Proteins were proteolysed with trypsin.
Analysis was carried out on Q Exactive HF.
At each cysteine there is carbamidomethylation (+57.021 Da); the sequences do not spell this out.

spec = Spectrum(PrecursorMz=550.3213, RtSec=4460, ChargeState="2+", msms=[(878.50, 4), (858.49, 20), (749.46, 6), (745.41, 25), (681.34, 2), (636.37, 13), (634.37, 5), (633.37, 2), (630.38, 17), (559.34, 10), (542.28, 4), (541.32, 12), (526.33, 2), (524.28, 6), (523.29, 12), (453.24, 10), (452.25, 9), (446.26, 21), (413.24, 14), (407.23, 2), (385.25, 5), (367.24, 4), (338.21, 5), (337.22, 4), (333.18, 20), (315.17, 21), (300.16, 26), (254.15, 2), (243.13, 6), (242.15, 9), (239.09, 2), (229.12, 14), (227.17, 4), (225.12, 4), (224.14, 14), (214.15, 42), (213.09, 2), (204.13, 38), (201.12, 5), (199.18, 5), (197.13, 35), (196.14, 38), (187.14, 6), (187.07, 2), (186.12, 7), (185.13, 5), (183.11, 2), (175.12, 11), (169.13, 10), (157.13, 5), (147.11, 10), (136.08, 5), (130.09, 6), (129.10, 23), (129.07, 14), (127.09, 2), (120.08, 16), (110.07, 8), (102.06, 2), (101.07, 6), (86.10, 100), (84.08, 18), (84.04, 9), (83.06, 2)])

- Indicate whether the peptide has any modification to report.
  No, none to report.

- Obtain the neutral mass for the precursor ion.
  1098.628 Da = 2 × (m/z − 1.00728).

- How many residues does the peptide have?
  It contains 10 residues.

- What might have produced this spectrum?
  QILDALLEGK (99%)

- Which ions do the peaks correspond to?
  Imm-L/I at 86.10, a2 at 214.15, y2 at 204.13, internal-LDA at 300.16, y7 at 745.41, y1-H2O at 129.10, y3-H2O at 315.17, y4 at 446.26, y3 at 333.18, y8 at 858.49, Imm-K-NH3 at 84.08, y6 at 630.38, b2-H2O at 224.14, internal-LD at 229.12, internal-ILDA at 413.24, b6-H2O at 636.37, precursor-H2O(2+) at 541.32, b5-H2O at 523.29, y5 at 559.34, b4-NH3 at 453.24, y1 at 147.11, Imm-E-H2O at 84.04, b4-H2O at 452.25, b2 at 242.15, y2-H2O at 186.12, internal-LE at 243.13, y1-NH3 at 130.09, a1 at 101.07, b5-NH3 at 524.28, b7-H2O at 749.46, internal-AL-CO at 157.13, internal-LD-CO at 201.12, internal-IL-CO at 199.18, b3-NH3 at 338.21, internal-AL at 185.13, b2-NH3 at 225.12, internal-IL at 227.17, b8-H2O at 878.50, b3-H2O at 337.22, internal-DA at 187.07, Imm-E at 102.06

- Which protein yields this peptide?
  Microtubule-associated protein futsch (DPMN_103399, A0A9D4H9P8), residues 1558 to 1567.

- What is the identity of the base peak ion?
  The signal at m/z 86.10 corresponds to Imm-L/I, namely the immonium ion of leucine or isoleucine.